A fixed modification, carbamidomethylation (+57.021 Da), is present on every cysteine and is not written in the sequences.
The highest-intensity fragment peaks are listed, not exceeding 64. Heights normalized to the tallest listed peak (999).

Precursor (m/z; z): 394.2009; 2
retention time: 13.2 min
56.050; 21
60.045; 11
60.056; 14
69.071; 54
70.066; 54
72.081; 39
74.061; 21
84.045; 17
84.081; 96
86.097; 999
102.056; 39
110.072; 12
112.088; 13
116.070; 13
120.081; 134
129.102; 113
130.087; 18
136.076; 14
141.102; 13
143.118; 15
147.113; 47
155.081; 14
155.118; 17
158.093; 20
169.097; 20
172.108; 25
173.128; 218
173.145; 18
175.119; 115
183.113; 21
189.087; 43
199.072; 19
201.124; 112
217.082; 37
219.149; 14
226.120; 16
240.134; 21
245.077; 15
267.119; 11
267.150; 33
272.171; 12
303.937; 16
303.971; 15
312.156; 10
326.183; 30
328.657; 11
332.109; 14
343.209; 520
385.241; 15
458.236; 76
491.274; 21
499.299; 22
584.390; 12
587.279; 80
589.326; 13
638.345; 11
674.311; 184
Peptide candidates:
1) ISEDPAR: 0.99
Mods: none
Theoretical neutral mass: 786.3872 Da
Explained intensity: 75%
Cleavages seen: 5 of 6
Source protein: Ryanodine receptor 1 (Ryr1, E9PZQ0)
Measured neutral mass: 786.387 Da
Fragment ions: 175.119 y1 | 343.209 y3 | 458.236 y4 | 587.279 y5 | 674.311 y6 | 201.124 b2 | 158.093 y1-NH3 | 326.183 y3-NH3 | 328.657 y6-H2O++ | 183.113 b2-H2O | 312.156 b3-H2O | 173.128 a2 | 141.102 PA-CO internal | 169.097 PA internal | 189.087 SE-CO internal | 199.072 SE-H2O internal | 217.082 SE internal | 245.077 ED internal | 332.109 SED internal | 60.045 immonium S | 70.066 immonium P | 84.045 immonium E-H2O | 86.097 immonium L/I | 102.056 immonium E | 112.088 immonium R-NH3

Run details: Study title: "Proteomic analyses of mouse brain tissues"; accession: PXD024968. Organism of origin: Mus musculus. The protein sample was treated with trypsin for digestion. MS instrument: Q Exactive HF | fragmentation: HCD.